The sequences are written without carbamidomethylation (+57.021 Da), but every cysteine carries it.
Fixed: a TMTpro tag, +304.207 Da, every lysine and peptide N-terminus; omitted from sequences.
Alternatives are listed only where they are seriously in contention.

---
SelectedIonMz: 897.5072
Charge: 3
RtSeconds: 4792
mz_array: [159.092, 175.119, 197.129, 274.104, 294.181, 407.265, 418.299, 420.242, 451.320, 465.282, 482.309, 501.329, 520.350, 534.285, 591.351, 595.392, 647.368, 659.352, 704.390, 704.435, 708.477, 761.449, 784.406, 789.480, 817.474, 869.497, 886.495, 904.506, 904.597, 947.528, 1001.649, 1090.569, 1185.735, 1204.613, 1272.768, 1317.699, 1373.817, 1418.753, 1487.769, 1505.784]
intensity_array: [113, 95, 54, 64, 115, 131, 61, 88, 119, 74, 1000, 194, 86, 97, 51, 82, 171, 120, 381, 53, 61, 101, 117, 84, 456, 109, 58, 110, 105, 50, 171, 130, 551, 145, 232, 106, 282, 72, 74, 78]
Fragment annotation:
| m/z | ion |
|---|---|
| 175.119 | y1 |
| 482.309 | y4 |
| 595.392 | y5 |
| 708.477 | y6 |
| 904.597 | y8 |
| 1001.649 | y9 |
| 501.329 | y9(2+) |
| 1185.735 | y11 |
| 1272.768 | y12 |
| 1373.817 | y13 |
| 420.242 | b1 |
| 534.285 | b2 |
| 647.368 | b3 |
| 704.390 | b4 |
| 817.474 | b5 |
| 904.506 | b6 |
| 1090.569 | b8 |
| 1204.613 | b9 |
| 1317.699 | b10 |
| 1418.753 | b11 |
| 1505.784 | b12 |
| 465.282 | y4-NH3 |
| 886.495 | b6-H2O |
| 1487.769 | b12-H2O |
| 789.480 | a5 |
| 197.129 | PV internal |
| 274.104 | SAD internal |
| 294.181 | PPV internal |
| 407.265 | PPVL internal |
| 520.350 | PPVLI internal |
| 591.351 | PSPPVL internal |
Proposed peptides:
  DNLGISADNLTSPSPPVLIPPLR | very high, 99%
Modified residues: only the fixed ones | Error: +0.8 ppm | Matched intensity: 86% | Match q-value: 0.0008 | Protein: Ral GTPase-activating protein subunit alpha-1 (Ralgapa1, Q6GYP7) | Taxon: Mus musculus | Measured neutral mass: 2689.500 Da

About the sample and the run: The sample derives from Mus musculus. Conditions of this sample: extract: streptavidin-enriched biotinylated proteins; fraction: fraction 8. Enzymatic digestion was performed using trypsin. Fragmentation method: HCD.